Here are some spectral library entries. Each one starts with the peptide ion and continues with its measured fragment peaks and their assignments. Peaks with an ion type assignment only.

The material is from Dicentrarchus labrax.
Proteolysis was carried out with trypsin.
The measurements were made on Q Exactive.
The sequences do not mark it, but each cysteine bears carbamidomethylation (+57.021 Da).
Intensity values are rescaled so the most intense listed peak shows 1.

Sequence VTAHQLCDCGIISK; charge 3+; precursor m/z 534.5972
129.102: 0.517 = y1-H2O
130.087: 0.325 = y1-NH3
133.043: 0.515 = immonium C(cam)
143.118: 0.140 = int GI-CO
147.113: 0.512 = y1
171.113: 0.080 = int GI
173.129: 0.473 = a2
181.108: 0.161 = int AH-CO
183.113: 0.075 = b2-H2O
201.123: 0.314 = b2
209.103: 0.369 = int AH
216.134: 0.190 = y2-H2O
234.145: 1.000 = y2
266.125: 0.201 = int HQ
276.064: 0.140 = int CD
292.140: 0.088 = int TAH-H2O
310.151: 0.320 = int TAH
331.143: 0.199 = int CGI
333.086: 0.146 = int DCG
337.161: 0.290 = int AHQ
347.229: 0.514 = y3
379.208: 0.086 = int HQL
409.220: 0.105 = b4
438.210: 0.275 = int TAHQ
446.171: 0.174 = int DCGI
517.335: 0.319 = y5
537.278: 0.248 = b5
650.363: 0.182 = b6
665.814: 0.260 = y11²⁺
677.364: 0.327 = y6
751.859: 0.201 = y13²⁺
792.393: 0.260 = y7
925.415: 0.087 = b8
952.418: 0.281 = y8
1065.508: 0.250 = y9
1142.475: 0.091 = b10
1193.567: 0.087 = y10
1194.568: 0.087 = y10+i
Confidence in the match: 99%

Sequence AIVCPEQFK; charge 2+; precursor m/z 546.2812
84.045: 0.032 = immonium E-H2O
84.081: 0.059 = immonium K-NH3
86.097: 0.753 = immonium L/I
101.071: 0.062 = immonium Q
120.081: 0.039 = immonium F
129.102: 0.086 = y1-H2O
130.086: 0.050 = y1-NH3
133.043: 0.100 = immonium C(cam)
147.113: 0.067 = y1
157.134: 1.000 = a2
185.128: 0.635 = b2
227.102: 0.060 = int PE
232.111: 0.092 = int VC-CO
258.108: 0.028 = int EQ
260.106: 0.170 = int VC
284.196: 0.108 = b3
294.181: 0.051 = y2
355.161: 0.204 = int PEQ
387.133: 0.048 = int CPE
404.229: 0.072 = y3-H2O
404.686: 0.075 = y6²⁺
405.211: 0.088 = y3-NH3
422.239: 0.091 = y3
502.230: 0.066 = int PEQF
515.191: 0.054 = int CPEQ
551.282: 0.049 = y4
648.334: 0.739 = y5
790.353: 0.032 = y6-H2O
791.338: 0.052 = y6-NH3
808.365: 0.199 = y6
907.432: 0.143 = y7
Confidence in the match: 99%